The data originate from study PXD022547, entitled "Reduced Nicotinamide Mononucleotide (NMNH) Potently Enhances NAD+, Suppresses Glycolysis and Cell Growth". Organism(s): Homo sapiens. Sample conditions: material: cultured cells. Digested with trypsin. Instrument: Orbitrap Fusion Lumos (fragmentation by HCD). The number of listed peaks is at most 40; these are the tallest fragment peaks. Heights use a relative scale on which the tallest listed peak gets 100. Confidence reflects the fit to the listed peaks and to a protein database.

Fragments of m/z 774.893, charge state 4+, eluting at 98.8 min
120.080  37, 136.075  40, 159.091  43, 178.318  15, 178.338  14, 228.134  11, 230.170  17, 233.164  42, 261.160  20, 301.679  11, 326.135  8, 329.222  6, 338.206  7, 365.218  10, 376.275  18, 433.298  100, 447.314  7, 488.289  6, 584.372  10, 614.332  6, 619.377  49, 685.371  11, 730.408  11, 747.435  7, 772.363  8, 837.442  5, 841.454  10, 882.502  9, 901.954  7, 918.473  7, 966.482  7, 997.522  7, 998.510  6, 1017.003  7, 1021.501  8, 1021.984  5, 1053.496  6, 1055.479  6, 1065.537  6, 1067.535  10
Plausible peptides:
1. LFIGGLSFETTEESLRNYYEQWGK(tmt)	90%
Formula: C140[13C]4H211N32[15N]O43; Monoisotopic mass: 3095.5443 Da; Share of listed intensity explained: 66%; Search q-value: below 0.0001; From protein: Heterogeneous nuclear ribonucleoproteins A2/B1 (HNRNPA2B1, P22626); Order taken from the database: L1-F2, I3-G5, L6-E20
Peak identities:
mz,ion
120.080,imm F
136.075,imm Y
159.091,imm W
228.134,int. IGG
230.170,tag ion
233.164,a2
261.160,b2
301.679,y3-NH3(2+)
376.275,y1
433.298,y2
488.289,b5
619.377,y3
730.408,y4-NH3
747.435,y4